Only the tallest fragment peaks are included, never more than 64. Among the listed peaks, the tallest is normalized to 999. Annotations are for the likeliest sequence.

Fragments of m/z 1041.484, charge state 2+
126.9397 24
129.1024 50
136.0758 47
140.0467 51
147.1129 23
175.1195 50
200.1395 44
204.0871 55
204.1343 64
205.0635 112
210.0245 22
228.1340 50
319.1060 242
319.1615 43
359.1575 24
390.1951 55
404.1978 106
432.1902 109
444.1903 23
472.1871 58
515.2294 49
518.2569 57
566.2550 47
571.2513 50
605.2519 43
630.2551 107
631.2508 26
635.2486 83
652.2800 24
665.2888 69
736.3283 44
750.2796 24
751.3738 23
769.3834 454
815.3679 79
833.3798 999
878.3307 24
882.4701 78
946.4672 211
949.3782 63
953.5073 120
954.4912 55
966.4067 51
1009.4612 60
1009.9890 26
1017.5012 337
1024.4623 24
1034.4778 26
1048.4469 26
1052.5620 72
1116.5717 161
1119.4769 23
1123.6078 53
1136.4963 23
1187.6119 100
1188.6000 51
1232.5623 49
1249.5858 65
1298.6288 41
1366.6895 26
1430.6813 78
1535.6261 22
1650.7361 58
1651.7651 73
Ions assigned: [(147.11, "y1"), (204.13, "y2"), (319.16, "y3"), (390.20, "y4"), (518.26, "y5"), (665.29, "y6"), (736.33, "y7"), (833.38, "y8"), (946.47, "y9"), (1017.50, "y10"), (1116.57, "y11"), (1187.61, "y12"), (1430.68, "y14"), (205.06, "b2"), (319.11, "b3"), (432.19, "b4"), (652.28, "b6"), (966.41, "b9"), (1136.50, "b11"), (1249.59, "b12"), (129.10, "y1-H2O"), (769.38, "y8-CH4SO"), (815.37, "y8-H2O"), (882.47, "y9-CH4SO"), (953.51, "y10-CH4SO"), (1123.61, "y12-CH4SO"), (1298.63, "y13-NH3"), (1366.69, "y14-CH4SO"), (472.19, "b5-NH3"), (635.25, "b6-NH3"), (750.28, "b7-NH3"), (878.33, "b8-NH3"), (949.38, "b9-NH3"), (1048.45, "b10-NH3"), (1119.48, "b11-NH3"), (1232.56, "b12-NH3"), (404.20, "a4"), (200.14, "int(NL-CO)"), (228.13, "int(NL)"), (444.19, "int(PAM(+15.99)Q)"), (515.23, "int(PAM(+15.99)QA)"), (630.26, "int(PAM(+15.99)QAD)"), (136.08, "imm Y")]
Possible sequences:
- GM(+15.99)NLGYDQAVALPAM(+15.99)QADGK	confident, 99%
Matched intensity: 84%; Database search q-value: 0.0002; Precursor neutral mass: 2080.953 Da

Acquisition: The digesting enzyme was trypsin. Fragmentation used: HCD.